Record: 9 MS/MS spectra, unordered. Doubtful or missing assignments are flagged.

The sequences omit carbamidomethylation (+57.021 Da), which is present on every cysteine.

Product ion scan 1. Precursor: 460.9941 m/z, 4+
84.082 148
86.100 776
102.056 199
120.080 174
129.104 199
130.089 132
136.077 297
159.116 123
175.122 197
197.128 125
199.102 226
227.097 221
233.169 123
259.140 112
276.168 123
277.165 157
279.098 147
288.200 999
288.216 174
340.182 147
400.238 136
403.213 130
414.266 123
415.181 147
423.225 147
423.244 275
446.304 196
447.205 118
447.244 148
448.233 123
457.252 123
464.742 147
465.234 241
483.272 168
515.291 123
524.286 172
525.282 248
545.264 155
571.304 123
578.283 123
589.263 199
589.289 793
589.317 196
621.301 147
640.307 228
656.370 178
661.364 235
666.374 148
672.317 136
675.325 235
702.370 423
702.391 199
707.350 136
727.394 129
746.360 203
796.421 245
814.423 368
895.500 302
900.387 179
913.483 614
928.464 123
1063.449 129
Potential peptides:
1) LKGEIDASVPELEGDLR	high
Modified residues: none
Chemical formula: C79H133N21O29
Theoretical neutral mass: 1839.9578 Da
Bond coverage: 9 of 16
Protein match: Neuroblast differentiation-associated protein AHNAK (AHNAK, Q09666)
Location: 1795-1811
Precursor neutral mass: 1839.947 Da
Peak identities: 102.056 (imm E), 175.122 (y1), 288.200 (y2), 340.182 (PEL internal), 415.181 (GEID internal), 457.252 (b9(2+)), 464.742 (y8(2+)), 589.289 (y5), 656.370 (b6), 702.370 (y6), 707.350 (y13(2+)), 727.394 (b7), 796.421 (b8-18), 814.423 (b8), 895.500 (b9-18), 913.483 (b9), 928.464 (y8)

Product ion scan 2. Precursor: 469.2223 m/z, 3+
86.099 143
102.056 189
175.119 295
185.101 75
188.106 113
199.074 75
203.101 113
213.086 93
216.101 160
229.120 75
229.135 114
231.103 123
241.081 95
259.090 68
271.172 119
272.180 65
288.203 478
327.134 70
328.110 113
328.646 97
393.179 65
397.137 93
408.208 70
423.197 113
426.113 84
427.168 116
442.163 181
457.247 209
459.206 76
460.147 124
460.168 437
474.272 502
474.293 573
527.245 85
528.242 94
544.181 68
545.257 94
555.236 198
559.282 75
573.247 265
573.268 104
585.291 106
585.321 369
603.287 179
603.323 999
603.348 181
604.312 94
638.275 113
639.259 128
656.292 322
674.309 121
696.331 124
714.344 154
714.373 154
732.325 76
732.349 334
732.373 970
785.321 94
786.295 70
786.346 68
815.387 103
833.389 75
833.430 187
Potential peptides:
1) NTEDLTEEWLR	high
Modified residues: none
Chemical formula: C60H92N16O23
Theoretical neutral mass: 1404.6521 Da
Bond coverage: 7 of 10
Protein match: Glia maturation factor beta (GMFB, P60983)
Location: 125-135
Precursor neutral mass: 1404.645 Da
Peak identities: 86.099 (imm L/I), 102.056 (imm E), 175.119 (y1), 188.106 (a2), 199.074 (b2-17), 216.101 (b2), 229.120 (DL internal), 229.135 (y3-17(2+)), 271.172 (y2-17), 288.203 (y2), 327.134 (b3-18), 328.110 (b3-17), 408.208 (y6-18(2+)), 442.163 (b4-18), 457.247 (y3-17), 459.206 (TEDL internal), 460.168 (b4), 545.257 (a5), 555.236 (b5-18), 573.247 (b5), 585.321 (y4-18), 603.323 (y4), 656.292 (b6-18), 674.309 (b6), 714.344 (y5-18), 732.373 (y5), 785.321 (b7-18), 833.430 (y6)

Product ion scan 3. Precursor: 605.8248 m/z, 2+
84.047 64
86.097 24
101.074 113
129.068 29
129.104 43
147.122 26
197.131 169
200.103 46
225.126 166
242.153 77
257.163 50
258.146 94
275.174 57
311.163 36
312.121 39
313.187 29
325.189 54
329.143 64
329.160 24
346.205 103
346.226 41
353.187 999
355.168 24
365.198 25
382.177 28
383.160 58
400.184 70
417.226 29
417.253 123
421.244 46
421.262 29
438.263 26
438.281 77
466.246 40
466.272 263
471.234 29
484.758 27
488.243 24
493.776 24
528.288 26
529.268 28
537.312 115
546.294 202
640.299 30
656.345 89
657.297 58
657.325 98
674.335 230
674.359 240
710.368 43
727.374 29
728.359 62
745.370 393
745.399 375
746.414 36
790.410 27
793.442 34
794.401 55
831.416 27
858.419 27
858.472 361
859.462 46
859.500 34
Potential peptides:
1) (-17.03)-QLQLAQEAAQK	high
Modified residues: cyclisation to pyroglutamate on the N-terminus
Chemical formula: C52H87N15O18
Theoretical neutral mass: 1209.6354 Da
Bond coverage: 8 of 10
Protein match: Plectin (PLEC, Q15149)
Location: 2172-2182
Precursor neutral mass: 1209.635 Da
Peak identities: 86.097 (imm L/I), 129.104 (y1-18), 197.131 (a2), 225.126 (b2), 242.153 (LQ internal), 257.163 (y2-18), 258.146 (y2-17), 275.174 (y2), 325.189 (a3), 329.160 (y6-17(2+)), 346.205 (y3), 353.187 (b3), 400.184 (AQEA internal), 417.253 (y4), 466.272 (b4), 484.758 (y9-18(2+)), 493.776 (y9(2+)), 528.288 (y5-18), 529.268 (y5-17), 537.312 (b5), 546.294 (y5), 656.345 (y6-18), 657.325 (y6-17), 674.335 (y6), 727.374 (y7-18), 728.359 (y7-17), 745.370 (y7), 794.401 (b7), 858.472 (y8)

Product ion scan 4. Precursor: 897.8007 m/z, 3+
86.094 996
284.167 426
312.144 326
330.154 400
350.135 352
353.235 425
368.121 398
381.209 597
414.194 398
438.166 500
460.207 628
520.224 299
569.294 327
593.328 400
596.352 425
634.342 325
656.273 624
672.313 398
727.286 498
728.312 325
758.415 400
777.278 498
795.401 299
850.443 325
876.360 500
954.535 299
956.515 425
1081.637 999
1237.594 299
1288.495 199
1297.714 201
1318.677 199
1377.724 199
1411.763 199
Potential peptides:
1) (-17.03)-QGVICDALLISQNNTPILYTIFSK	low
Precursor neutral mass: 2690.380 Da
Peak identities: 86.094 (imm L/I), 381.209 (b4), 656.273 (b6), 758.415 (y6), 1081.637 (y9)

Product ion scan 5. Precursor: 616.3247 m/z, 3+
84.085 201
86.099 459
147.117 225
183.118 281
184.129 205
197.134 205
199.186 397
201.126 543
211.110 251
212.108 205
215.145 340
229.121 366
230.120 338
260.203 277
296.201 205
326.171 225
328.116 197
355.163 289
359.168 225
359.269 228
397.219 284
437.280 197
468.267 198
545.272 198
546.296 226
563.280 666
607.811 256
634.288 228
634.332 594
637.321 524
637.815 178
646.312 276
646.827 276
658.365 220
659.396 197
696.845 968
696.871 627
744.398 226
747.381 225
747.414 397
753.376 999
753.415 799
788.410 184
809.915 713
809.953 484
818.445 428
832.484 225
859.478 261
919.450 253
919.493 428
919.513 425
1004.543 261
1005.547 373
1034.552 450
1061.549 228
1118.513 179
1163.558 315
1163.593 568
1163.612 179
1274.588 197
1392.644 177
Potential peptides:
1) EVILTQESDSKEEVIK	high
Modified residues: none
Chemical formula: C79H135N19O31
Theoretical neutral mass: 1845.9571 Da
Bond coverage: 11 of 15
Protein match: TBC1 domain family member 23 (TBC1D23, Q9NUY8)
Location: 243-258
Precursor neutral mass: 1845.952 Da
Peak identities: 86.099 (imm L/I), 147.117 (y1), 201.126 (a2), 211.110 (b2-18), 229.121 (b2), 260.203 (y2), 359.269 (y3), 437.280 (b4-18), 637.321 (y11-18(2+)), 637.815 (y11-17(2+)), 646.312 (y11(2+)), 696.845 (y12(2+)), 744.398 (y13-18(2+)), 753.376 (y13(2+)), 809.915 (y14(2+)), 832.484 (y7), 859.478 (y15(2+)), 1034.552 (y9), 1163.593 (y10), 1274.588 (y11-17)

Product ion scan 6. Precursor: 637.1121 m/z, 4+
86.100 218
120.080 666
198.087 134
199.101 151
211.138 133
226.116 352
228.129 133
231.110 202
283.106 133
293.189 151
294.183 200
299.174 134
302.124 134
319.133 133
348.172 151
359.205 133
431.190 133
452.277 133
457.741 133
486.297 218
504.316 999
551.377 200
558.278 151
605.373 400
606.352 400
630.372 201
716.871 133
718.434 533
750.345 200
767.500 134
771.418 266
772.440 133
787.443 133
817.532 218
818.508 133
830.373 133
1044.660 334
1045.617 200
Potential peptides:
1) VLPQLLTAFEFGNAGAVVLTPLFK	low
Precursor neutral mass: 2544.419 Da
Peak identities: 86.100 (imm L/I), 120.080 (imm F), 294.183 (y2), 299.174 (AGAV internal), 504.316 (y4), 605.373 (y5), 606.352 (y12-18(2+)), 817.532 (y7), 818.508 (b8-18), 1044.660 (y10), 1045.617 (y20-18(2+))

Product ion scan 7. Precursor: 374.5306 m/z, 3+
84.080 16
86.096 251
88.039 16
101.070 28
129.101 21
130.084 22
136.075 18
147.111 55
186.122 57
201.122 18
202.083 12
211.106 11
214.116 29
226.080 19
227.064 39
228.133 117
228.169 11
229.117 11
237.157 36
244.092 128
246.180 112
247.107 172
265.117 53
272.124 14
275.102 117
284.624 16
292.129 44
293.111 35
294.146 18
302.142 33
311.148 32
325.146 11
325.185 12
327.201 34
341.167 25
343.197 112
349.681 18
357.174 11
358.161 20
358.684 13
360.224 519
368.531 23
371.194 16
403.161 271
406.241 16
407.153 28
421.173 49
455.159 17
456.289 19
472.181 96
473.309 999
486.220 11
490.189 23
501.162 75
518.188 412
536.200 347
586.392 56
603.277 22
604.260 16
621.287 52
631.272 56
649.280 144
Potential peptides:
1) EYQDLLNVK	high
Modified residues: none
Chemical formula: C50H80N12O17
Theoretical neutral mass: 1120.5764 Da
Bond coverage: 7 of 8
Precursor neutral mass: 1120.570 Da
Peak identities: 84.080 (imm K-17), 86.096 (imm L/I), 88.039 (imm D), 101.070 (imm Q), 129.101 (y1-18), 130.084 (y1-17), 136.075 (imm Y), 147.111 (y1), 186.122 (NV-28 internal), 201.122 (DL-28 internal), 214.116 (NV internal), 228.133 (LN internal), 228.169 (y2-18), 229.117 (DL internal), 237.157 (y4(2+)), 244.092 (QD internal), 246.180 (y2), 265.117 (a2), 275.102 (b2-18), 292.129 (YQ internal), 293.111 (b2), 327.201 (LNV internal), 343.197 (y3-17), 357.174 (QDL internal), 360.224 (y3), 368.531 (parent-18(3+)), 403.161 (b3-18), 406.241 (y7-18(2+)), 407.153 (YQD internal), 421.173 (b3), 456.289 (y4-17), 473.309 (y4), 518.188 (b4-18), 536.200 (b4), 586.392 (y5), 621.287 (a5), 631.272 (b5-18), 649.280 (b5)

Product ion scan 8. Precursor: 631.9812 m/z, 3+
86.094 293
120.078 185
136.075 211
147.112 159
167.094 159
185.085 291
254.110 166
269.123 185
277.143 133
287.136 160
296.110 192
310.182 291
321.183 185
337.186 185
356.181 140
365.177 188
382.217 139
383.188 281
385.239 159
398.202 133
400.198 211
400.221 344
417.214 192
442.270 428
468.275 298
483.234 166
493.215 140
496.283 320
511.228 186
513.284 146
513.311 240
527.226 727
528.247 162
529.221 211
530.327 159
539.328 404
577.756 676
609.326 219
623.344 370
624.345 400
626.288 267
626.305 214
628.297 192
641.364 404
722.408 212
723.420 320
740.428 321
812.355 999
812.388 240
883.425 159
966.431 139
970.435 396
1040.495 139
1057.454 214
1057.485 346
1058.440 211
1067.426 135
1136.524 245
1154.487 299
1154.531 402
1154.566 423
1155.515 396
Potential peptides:
1) QGTLIQVPSSAGEVGCYK	high
Modified residues: only the fixed ones
Chemical formula: C81H132N22O28S
Theoretical neutral mass: 1892.9302 Da
Bond coverage: 12 of 17
Protein match: Reversion-inducing cysteine-rich protein with Kazal motifs (RECK, O95980)
Location: 539-556
Precursor neutral mass: 1892.922 Da
Peak identities: 86.094 (imm L/I), 136.075 (imm Y), 147.112 (y1), 269.123 (b3-18), 287.136 (b3), 310.182 (y2), 383.188 (b4-17), 400.221 (b4), 496.283 (b5-17), 513.311 (b5), 527.226 (y4), 577.756 (y11(2+)), 623.344 (b6-18), 624.345 (b6-17), 626.305 (y5), 641.364 (b6), 722.408 (b7-18), 740.428 (b7), 812.355 (y7), 970.435 (y9), 1057.454 (y10), 1136.524 (y11-18), 1154.531 (y11)

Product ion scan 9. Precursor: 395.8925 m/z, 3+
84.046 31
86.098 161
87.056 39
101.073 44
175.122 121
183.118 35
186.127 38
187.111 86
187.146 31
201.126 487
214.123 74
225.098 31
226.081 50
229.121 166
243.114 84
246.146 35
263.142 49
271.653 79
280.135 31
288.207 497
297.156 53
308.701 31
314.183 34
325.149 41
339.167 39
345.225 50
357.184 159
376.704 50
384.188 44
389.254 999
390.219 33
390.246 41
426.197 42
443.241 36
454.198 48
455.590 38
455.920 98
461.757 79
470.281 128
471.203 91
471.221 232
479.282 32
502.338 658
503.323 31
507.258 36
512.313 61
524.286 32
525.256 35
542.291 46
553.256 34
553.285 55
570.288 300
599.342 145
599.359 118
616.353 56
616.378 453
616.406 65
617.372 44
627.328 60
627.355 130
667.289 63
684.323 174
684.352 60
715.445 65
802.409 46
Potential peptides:
1) DLQNVNITLR	high
Modified residues: none
Chemical formula: C50H88N16O17
Theoretical neutral mass: 1184.6513 Da
Bond coverage: 8 of 9
Protein match: Prohibitin 1 (PHB1, P35232)
Location: 84-93
Precursor neutral mass: 1184.656 Da
Peak identities: 84.046 (imm Q-17), 86.098 (imm L/I), 87.056 (imm N), 175.122 (y1), 186.127 (y3-18(2+)), 201.126 (a2), 229.121 (b2), 288.207 (y2), 308.701 (y5(2+)), 339.167 (b3-18), 357.184 (b3), 389.254 (y3), 390.219 (parent-17(3+)), 454.198 (b4-17), 470.281 (y8-18(2+)), 471.221 (b4), 479.282 (y8(2+)), 502.338 (y4), 553.256 (b5-17), 570.288 (b5), 599.359 (y5-17), 616.378 (y5), 684.323 (b6), 715.445 (y6)

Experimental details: The material is from Homo sapiens. Digestion protease: trypsin. MS instrument: TripleTOF 5600.